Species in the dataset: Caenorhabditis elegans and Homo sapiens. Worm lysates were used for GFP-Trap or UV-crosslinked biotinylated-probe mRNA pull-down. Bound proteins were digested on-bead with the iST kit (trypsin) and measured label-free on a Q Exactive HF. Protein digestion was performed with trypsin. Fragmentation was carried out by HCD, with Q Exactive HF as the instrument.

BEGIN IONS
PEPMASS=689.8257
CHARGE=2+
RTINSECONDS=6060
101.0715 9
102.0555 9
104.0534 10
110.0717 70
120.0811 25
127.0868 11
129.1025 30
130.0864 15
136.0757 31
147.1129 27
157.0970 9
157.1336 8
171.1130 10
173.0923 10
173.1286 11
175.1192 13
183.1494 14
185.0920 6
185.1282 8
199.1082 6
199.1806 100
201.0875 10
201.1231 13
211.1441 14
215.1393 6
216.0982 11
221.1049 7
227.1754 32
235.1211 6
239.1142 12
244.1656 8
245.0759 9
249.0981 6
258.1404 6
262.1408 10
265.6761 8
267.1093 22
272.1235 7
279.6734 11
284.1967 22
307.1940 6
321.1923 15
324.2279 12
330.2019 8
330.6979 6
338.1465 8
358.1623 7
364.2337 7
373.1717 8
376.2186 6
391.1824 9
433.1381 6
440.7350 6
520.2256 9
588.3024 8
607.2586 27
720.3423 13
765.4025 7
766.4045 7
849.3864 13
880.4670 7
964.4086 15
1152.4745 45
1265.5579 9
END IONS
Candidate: ILGMDELSEEDK (99%)
PTMs: none
Theoretical neutral mass: 1377.6334 Da
Error: +2.5 ppm
Matched intensity: 45%
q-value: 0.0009
Cleavage: one end was not made by the enzyme
What each peak is: E immonium = 102.0555; M immonium = 104.0534; y1-H2O+ = 129.1025; y1-NH3+ = 130.0864; y1+ = 147.1129; a2+ = 199.1806; b2+ = 227.1754; y2+ = 262.1408; b3+ = 284.1967; internal DEL = 358.1623; y3-H2O+ = 373.1717; y3+ = 391.1824; internal GMDE = 433.1381; y4+ = 520.2256; y5+ = 607.2586; y6+ = 720.3423; y7+ = 849.3864; y8+ = 964.4086; y10+ = 1152.4745; y11+ = 1265.5579